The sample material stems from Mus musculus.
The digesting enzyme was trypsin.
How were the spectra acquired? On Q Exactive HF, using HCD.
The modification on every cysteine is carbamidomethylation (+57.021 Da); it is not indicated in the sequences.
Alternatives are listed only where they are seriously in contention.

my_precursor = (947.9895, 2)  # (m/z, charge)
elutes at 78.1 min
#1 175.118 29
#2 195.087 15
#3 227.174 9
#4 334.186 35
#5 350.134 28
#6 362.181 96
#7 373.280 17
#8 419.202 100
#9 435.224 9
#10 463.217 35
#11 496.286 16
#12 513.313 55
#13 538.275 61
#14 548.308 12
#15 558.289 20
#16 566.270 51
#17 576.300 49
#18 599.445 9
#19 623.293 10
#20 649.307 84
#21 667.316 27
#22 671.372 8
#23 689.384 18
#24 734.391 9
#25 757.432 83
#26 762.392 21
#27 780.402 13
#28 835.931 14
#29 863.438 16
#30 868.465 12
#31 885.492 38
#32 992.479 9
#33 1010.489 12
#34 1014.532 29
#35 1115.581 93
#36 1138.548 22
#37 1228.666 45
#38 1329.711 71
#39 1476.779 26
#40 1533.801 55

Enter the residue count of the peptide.
16 amino acid residues.

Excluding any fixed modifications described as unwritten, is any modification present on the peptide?
Yes, it is modified: cyclisation to pyroglutamate on the N-terminus.

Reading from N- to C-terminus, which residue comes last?
R = arginine.

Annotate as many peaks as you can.
175.118 y1 | 195.087 internal HG | 334.186 a3 | 362.181 b3 | 419.202 b4 | 496.286 y4-NH3 | 513.313 y4 | 538.275 a5 | 558.289 y9++ | 566.270 b5 | 649.307 b6-H2O | 667.316 b6 | 757.432 y6 | 762.392 b7-H2O | 780.402 b7 | 835.931 y14++ | 863.438 b8-H2O | 868.465 y7-NH3 | 885.492 y7 | 992.479 b9-H2O | 1010.489 b9 | 1014.532 y8 | 1115.581 y9 | 1138.548 b10 | 1228.666 y10 | 1329.711 y11 | 1476.779 y12 | 1533.801 y13

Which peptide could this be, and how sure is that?
(-17.03)-QLHGFTITEQPFPLQR
Estimated confidence: confident

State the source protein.
Centrosomal protein of 55 kDa (Cep55, Q8BT07), residues 398 to 413.

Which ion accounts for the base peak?
For m/z 419.202, the assignment is b4: the first 4 residues (QLHG), charge 1+.